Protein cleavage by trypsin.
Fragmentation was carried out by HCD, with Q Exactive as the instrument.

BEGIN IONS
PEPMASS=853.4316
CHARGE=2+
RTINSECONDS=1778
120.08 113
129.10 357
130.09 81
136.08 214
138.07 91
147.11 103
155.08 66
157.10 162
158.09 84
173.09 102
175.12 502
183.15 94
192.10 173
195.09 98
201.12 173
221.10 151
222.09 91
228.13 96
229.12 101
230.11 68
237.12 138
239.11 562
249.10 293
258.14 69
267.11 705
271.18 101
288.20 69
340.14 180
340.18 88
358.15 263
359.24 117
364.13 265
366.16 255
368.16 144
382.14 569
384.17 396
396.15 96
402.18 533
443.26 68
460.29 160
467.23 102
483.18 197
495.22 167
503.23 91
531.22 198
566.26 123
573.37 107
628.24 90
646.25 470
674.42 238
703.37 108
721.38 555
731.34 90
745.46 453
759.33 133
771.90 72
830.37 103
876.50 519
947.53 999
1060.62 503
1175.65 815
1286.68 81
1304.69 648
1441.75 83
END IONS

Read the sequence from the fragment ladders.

For precursor m/z 853.4316 and charge 2+: neutral mass 1704.849 Da.

Reading the y ions from the C-terminus, with water plus a proton (19.018) as the start:
y1 175.12: +156.10 = R
y2 288.20: +113.08 = L/I
y3 359.24: +71.04 = A
y4 460.29: +101.05 = T
y5 573.37: +113.08 = L/I
y6 674.42: +101.05 = T
y7 745.46: +71.04 = A
y8 876.50: +131.04 = M
y9 947.53: +71.03 = A
y10 1060.62: +113.09 = L/I
y11 1175.65: +115.03 = D
y12 1304.69: +129.04 = perhaps E
y13 1441.75: +137.06 = H
Gap between the last y ion and the whole peptide (MH+): 264.11 = a gap consistent with T + Y

The b ions, taken from the N-terminus, build up from a proton (1.007):
b? 402.18: +401.17 = a gap, not read here
b? 531.22: +129.04 = perhaps E
b? 646.25: +115.03 = D
b? 759.33: +113.08 = L/I
b? 830.37: +71.04 = A

Partial sequence: [gap 264.11]H[gap 129.04]DLAMATLTALR. Any L could be I.

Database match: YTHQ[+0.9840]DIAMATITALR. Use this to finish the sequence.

264.11: YT, 264.111 by calculation
129.04: Q[+0.9840], 129.043 by calculation
Its calculated mass is 1704.851 Da, and the precursor gives 1704.849.

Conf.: firm
Peak assignments:
Imm-Y	136.08
AT-H2O internal	155.08
y1-NH3	158.09
AT internal	173.09
y1	175.12
DI-CO internal	201.12
TH-H2O internal	221.10
DI internal	229.12
a2	237.12
TH internal	239.11
HQ[+0.9840] internal	267.11
y2-NH3	271.18
y2	288.20
y3	359.24
THQ[+0.9840] internal	368.16
HQ[+0.9840]D internal	382.14
b3-H2O	384.17
b3	402.18
y4-NH3	443.26
y4	460.29
THQ[+0.9840]D internal	483.18
HQ[+0.9840]DI internal	495.22
a4	503.23
b4	531.22
y5	573.37
b5-H2O	628.24
b5	646.25
y6	674.42
y13^2	721.38
a6	731.34
y7	745.46
b6	759.33
y14^2	771.90
b7	830.37
y8	876.50
y9	947.53
y10	1060.62
y11	1175.65
y12-H2O	1286.68
y12	1304.69
y13	1441.75